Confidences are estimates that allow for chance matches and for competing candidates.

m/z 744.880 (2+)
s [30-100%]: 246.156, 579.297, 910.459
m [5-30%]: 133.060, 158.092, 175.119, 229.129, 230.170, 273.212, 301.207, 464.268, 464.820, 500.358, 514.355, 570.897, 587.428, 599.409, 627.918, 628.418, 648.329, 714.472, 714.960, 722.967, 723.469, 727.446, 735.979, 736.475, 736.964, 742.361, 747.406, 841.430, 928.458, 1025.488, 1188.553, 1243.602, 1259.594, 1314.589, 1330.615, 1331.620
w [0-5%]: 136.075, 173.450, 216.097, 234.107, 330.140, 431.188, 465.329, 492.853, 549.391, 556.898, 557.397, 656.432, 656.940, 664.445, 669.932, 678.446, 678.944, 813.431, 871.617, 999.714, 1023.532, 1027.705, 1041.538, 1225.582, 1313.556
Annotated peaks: 136.075 imm(Y); 158.092 y1-NH3; 175.119 y1; 229.129 y2-NH3; 230.170 intact tag; 246.156 y2; 273.212 a1; 301.207 b1; 431.188 y4-NH3; 464.268 b2; 579.297 b3; 648.329 y6; 742.361 b4; 813.431 a5; 841.430 b5; 910.459 y8; 928.458 b6; 1023.532 b7-H2O; 1025.488 y9; 1041.538 b7; 1188.553 y10; 1225.582 b9-H2O; 1243.602 b9
Proposed peptide: [TMT6plex]-AYDYVSISDAR
Match probability: 99%
Modifications: a TMT 6/10/11-plex tag on the N-terminus; Chemical formula: C63[13C]4H102N15[15N]O22; Calculated mass: 1487.7459 Da; Explained intensity: 59%; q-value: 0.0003

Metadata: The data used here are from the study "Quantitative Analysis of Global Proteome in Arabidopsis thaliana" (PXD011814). organism=Arabidopsis thaliana. The digest was prepared with trypsin. Data were collected with HCD fragmentation on Q Exactive.